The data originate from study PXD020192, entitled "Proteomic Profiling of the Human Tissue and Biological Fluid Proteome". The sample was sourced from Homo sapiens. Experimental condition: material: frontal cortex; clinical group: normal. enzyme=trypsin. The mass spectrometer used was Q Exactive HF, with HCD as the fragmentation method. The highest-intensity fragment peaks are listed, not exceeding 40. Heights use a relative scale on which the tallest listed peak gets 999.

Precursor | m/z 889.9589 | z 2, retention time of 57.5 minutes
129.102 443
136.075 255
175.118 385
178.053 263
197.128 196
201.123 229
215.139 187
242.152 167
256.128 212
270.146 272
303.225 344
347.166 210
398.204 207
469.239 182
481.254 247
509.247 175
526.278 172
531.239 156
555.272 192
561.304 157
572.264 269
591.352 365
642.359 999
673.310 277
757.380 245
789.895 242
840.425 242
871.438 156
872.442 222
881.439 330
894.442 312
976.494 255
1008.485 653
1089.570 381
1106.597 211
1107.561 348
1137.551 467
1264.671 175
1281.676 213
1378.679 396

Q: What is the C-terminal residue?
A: Arginine, symbol R.

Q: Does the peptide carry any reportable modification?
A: None.

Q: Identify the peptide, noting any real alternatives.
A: VTSIGDVVNHDPVVGDR (prob. 99%)

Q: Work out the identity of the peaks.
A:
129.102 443 ?
136.075 255 ?
175.118 385 y1+
178.053 263 ?
197.128 196 int. PV
201.123 229 b2+
215.139 187 ?
242.152 167 ?
256.128 212 ?
270.146 272 b3-H2O+
303.225 344 ?
347.166 210 y3+
398.204 207 ?
469.239 182 ?
481.254 247 ?
509.247 175 ?
526.278 172 ?
531.239 156 ?
555.272 192 b6-H2O+
561.304 157 ?
572.264 269 ?
591.352 365 ?
642.359 999 y6+
673.310 277 ?
757.380 245 y7+
789.895 242 y15++
840.425 242 y16++
871.438 156 ?
872.442 222 ?
881.439 330 p-NH3++
894.442 312 y8+
976.494 255 ?
1008.485 653 y9+
1089.570 381 ?
1106.597 211 ?
1107.561 348 y10+
1137.551 467 b11+
1264.671 175 ?
1281.676 213 ?
1378.679 396 y13+

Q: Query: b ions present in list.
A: b2 and b11.

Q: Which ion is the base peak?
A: The ion y6+ accounts for m/z 642.359: the last 6 residues (PVVGDR), charge 1+.

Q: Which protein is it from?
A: Glycogen phosphorylase, brain form (PYGB, P11216), residues 624 to 640.